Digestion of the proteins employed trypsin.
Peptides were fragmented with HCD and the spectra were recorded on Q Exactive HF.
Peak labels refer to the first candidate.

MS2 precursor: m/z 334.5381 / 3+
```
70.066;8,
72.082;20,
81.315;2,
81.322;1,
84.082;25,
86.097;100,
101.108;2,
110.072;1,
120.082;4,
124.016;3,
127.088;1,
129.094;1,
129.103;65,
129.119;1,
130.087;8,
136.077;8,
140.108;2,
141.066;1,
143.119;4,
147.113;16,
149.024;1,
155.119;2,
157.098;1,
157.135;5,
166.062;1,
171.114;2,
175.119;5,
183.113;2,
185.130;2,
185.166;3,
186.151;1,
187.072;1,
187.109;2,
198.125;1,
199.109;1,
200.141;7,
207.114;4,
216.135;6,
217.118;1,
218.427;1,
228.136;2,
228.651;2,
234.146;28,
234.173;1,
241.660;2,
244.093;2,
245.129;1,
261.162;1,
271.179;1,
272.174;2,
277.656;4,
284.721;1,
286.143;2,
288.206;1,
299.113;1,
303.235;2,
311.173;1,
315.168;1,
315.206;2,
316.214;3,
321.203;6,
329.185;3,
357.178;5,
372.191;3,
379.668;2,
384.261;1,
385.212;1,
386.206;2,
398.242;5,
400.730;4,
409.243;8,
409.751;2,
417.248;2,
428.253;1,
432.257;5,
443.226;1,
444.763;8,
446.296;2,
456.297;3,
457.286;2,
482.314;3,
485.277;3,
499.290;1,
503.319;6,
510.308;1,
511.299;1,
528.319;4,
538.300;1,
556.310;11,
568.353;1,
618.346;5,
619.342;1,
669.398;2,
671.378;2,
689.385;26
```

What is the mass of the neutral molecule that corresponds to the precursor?
1000.592 Da; that is (m/z − 1.00728) times 3.

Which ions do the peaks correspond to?
147.113: y1+ +K, 234.146: y2+ +S, 446.296: y4+ +IV, 503.319: y5+ +G, 618.346: y6+ +D, 689.385: y7+ +A, 409.243: y8++ +K, 444.763: y9++ +A, 185.130: b2+ +LA, 384.261: b4+ +KA, 499.290: b5+ +D, 556.310: b6+ +G, 669.398: b7+ +I, 428.253: b9++ +VS, 129.103: y1-H2O+, 130.087: y1-NH3+, 216.135: y2-H2O+, 217.118: y2-NH3+, 315.206: y3-H2O+, 671.378: y7-H2O+, 400.730: y8-NH3++, 538.300: b6-H2O+, 157.135: a2+, 528.319: a6+, 143.119: internal GI-CO, 171.114: internal GI, 187.072: internal AD, 187.109: internal VS, 200.141: internal AK, 244.093: internal ADG, 271.179: internal AKA, 286.143: internal DGI, 315.168: internal KAD, 357.178: internal ADGI, 372.191: internal KADG, 385.212: internal DGIV, 386.206: internal AKAD, 72.082: V immonium, 84.082: K-NH3 immonium, 86.097: L/I immonium, 101.108: K immonium

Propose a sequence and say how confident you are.
LAKADGIVSK
Certainty: 99%
Competing matches: -

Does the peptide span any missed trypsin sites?
The peptide has 1, after K3.

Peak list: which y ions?
y1, y2, y4, y5, y6, y7, y8 and y9.